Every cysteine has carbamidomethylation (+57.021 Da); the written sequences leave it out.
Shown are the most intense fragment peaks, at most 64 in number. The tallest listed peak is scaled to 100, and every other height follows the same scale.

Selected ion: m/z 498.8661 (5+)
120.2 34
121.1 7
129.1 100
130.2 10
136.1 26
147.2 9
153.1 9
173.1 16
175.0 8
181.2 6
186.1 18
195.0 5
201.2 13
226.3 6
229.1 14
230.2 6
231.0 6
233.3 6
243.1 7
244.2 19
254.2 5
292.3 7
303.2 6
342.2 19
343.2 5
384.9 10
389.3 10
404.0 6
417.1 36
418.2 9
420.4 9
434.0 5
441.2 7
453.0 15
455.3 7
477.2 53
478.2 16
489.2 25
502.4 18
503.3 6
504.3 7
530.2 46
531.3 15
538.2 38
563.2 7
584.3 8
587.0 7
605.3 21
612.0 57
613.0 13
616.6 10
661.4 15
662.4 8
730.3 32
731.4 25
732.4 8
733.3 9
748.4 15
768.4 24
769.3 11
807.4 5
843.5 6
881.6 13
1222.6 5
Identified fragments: 175.0 y1 +R | 420.4 y4 +GTS | 477.2 y5 +G | 605.3 y6 +K | 303.2 y6^2 | 768.4 y7 +Y | 384.9 y7^2 | 881.6 y8 +I | 441.2 y8^2 | 563.2 y10^2 +MI | 1222.6 y11 +P | 612.0 y11^2 | 733.3 y14^2 +GGK | 489.2 y14^3 | 538.2 y15^3 +F | 244.2 y2-18 | 417.1 b4-18 | 530.2 b5-18 | 661.4 b6-18 | 748.4 b7-18 | 120.2 imm F | 136.1 imm Y | 418.2 b4-18 iso1 | 478.2 y5 iso1 | 531.3 b5-18 iso1 | 662.4 b6-18 iso1 | 769.3 y7 iso1
Leading candidate: EPAHLMSLFGGKPMIIYKGGTSR
Match probability: 99%
Modifications: none
Calculated mass: 2489.2923 Da
Backbone bonds with an ion: 10 of 22
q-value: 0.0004
Protein: Gelsolin (GSN, P06396)
Protein's organism: Homo sapiens
Precursor neutral mass: 2489.294 Da

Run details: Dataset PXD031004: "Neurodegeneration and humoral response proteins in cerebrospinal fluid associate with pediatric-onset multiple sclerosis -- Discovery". Biological source: Homo sapiens. The sample: material: cerebrospinal fluid; time: first demyelinating attack. Cleavage enzyme: trypsin. The data come from Orbitrap Fusion. MS2 resolution: low (0.5 m/z tolerance).